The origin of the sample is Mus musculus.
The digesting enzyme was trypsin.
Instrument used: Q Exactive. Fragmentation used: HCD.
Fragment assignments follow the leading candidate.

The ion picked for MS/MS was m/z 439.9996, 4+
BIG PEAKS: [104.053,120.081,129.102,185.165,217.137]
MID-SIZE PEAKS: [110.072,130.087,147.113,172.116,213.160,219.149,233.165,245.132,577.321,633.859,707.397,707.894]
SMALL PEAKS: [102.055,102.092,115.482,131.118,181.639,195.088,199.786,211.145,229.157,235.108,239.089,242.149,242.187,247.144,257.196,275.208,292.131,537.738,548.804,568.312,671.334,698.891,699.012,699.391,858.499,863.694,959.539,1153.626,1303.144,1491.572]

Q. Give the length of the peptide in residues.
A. The peptide is 15 residues long.

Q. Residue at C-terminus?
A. Lysine [K].

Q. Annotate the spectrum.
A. y_1 (147.11), y_2 (275.21), y_7 (858.50), y_8 (959.54), y_9^2 (548.80), y_10 (1153.63), y_10^2 (577.32), y_11^2 (633.86), y_12^2 (707.40), b_2 (245.13), y_1-H2O (129.10), y_1-NH3 (130.09), y_2-H2O (257.20), y_10-H2O^2 (568.31), y_12-NH3^2 (698.89), a_2 (217.14), int LV-CO (185.17), int GH (195.09), int LV (213.16), int VF-CO (219.15), int QI (242.15), int IK (242.19), int VF (247.14), imm. E (102.06), imm. M (104.05), imm. H (110.07), imm. F (120.08), y_12-NH3^2+i (699.39), y_12^2+i (707.89)

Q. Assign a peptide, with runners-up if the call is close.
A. MLVFLGHTNVEQIKK (prob. 0.99)

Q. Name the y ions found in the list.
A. y1, y2, y7, y8, y9, y10, y11 and y12.

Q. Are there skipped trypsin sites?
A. 1 left uncut: after K14.

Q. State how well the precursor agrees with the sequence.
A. By calculation the m/z is 439.9999, which means an error of -0.7 ppm.